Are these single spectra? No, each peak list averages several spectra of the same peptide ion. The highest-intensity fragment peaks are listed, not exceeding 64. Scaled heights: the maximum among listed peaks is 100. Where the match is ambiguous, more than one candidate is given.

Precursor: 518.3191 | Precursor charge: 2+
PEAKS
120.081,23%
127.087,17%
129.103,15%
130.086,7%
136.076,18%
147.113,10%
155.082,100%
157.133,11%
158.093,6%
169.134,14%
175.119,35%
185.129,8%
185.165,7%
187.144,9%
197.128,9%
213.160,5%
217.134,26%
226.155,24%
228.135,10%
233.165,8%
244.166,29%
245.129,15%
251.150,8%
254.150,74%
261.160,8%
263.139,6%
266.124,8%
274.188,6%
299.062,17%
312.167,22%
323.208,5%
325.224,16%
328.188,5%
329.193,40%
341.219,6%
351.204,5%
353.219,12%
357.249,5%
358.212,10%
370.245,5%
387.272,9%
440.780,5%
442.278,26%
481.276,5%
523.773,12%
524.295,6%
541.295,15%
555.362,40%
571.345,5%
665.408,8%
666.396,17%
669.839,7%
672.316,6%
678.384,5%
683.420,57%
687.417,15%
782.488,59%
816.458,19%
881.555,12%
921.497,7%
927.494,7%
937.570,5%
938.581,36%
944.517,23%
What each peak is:
- y1, 175.119
- y3, 329.193
- y4, 442.278
- y5, 555.362
- y6, 683.420
- y7, 782.488
- y8, 881.555
- y9, 938.581
- b2, 155.082
- b3, 254.150
- b4, 353.219
- b5, 481.276
- y1-NH3, 158.093
- y3-NH3, 312.167
- y6-NH3, 666.396
- a2, 127.087
- a3, 226.155
- a4, 325.224
- int VQ, 228.135
- int VQL, 341.219
Candidates, best first:
- PGVVQLLPGR: 99%
Modifications: none
Monoisotopic mass: 1034.6237 Da
Intensity explained: 58%
Protein match: Bifunctional protein PutA (putA, P09546)
Position in protein: 825-834
Taxon: Escherichia coli
Order not shown by the fragments: P8-G9

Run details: Species of origin: Escherichia coli. Fragmentation method: HCD.